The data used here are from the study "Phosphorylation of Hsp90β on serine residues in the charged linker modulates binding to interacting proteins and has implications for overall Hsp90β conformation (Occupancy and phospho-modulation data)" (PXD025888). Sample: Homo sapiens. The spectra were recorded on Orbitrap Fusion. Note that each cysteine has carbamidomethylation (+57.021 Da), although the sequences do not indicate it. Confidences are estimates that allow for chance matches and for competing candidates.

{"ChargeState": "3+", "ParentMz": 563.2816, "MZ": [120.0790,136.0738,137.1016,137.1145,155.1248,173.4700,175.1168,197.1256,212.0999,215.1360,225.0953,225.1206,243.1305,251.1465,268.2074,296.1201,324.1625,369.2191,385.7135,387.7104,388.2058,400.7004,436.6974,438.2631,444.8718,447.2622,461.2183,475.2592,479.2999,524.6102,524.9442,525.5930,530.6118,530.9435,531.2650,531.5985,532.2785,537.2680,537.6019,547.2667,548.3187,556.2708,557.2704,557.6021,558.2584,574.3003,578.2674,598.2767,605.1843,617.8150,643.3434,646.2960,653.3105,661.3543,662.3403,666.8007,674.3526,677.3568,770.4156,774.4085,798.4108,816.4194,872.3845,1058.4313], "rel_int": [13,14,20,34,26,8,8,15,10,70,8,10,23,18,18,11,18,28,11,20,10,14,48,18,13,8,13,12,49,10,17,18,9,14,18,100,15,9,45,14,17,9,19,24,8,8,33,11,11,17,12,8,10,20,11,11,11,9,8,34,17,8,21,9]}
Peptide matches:
1. ELLHSVHPES[+79.9663]PNLK[+8.0142]: 0.99
PTMs: phosphorylation on S10 and a heavy SILAC label on K14
Chemical formula: C65[13C]6H115N18[15N]2O25P
Monoisotopic mass: 1686.8222 Da
Precursor mass error: +0.5 ppm
Backbone bonds with an ion: 8 of 13
Source protein: Phosphatidylinositol-3,5-bisphosphate 3-phosphatase MTMR6 (MTMR6, Q9Y217)
Residues: 552-565
Species: Homo sapiens
Observed mass: 1686.823 Da
Identified fragments: y1-H2O = 137.1145; y1 = 155.1248; internal PN = 212.0999; a2 = 215.1360; internal HS = 225.0953; b2-H2O = 225.1206; b2 = 243.1305; internal LH = 251.1465; y2 = 268.2074; internal HSV = 324.1625; y7-H3PO4^2 = 387.7104; y7-H3PO4^2 M+1 = 388.2058; y7^2 = 436.6974; y11^3 = 444.8718; internal HSVH = 461.2183; b4-H2O = 475.2592; y4 = 479.2999; prec-H3PO4^3 = 530.6118; prec-H3PO4^3 M+1 = 530.9435; y5-H3PO4 = 548.3187; b10-H3PO4^2 = 556.2708; prec-H2O^3 = 557.2704; prec-NH3^3 = 557.6021; y10^2 = 598.2767; internal PES[+79.9663]PN = 605.1843; y11-H3PO4^2 = 617.8150; y5 = 646.2960; b6-H2O = 661.3543; y11^2 = 666.8007; y12-H3PO4^2 = 674.3526; y6-H3PO4 = 677.3568; y7-H3PO4 = 774.4085; b7-H2O = 798.4108; b7 = 816.4194; y7 = 872.3845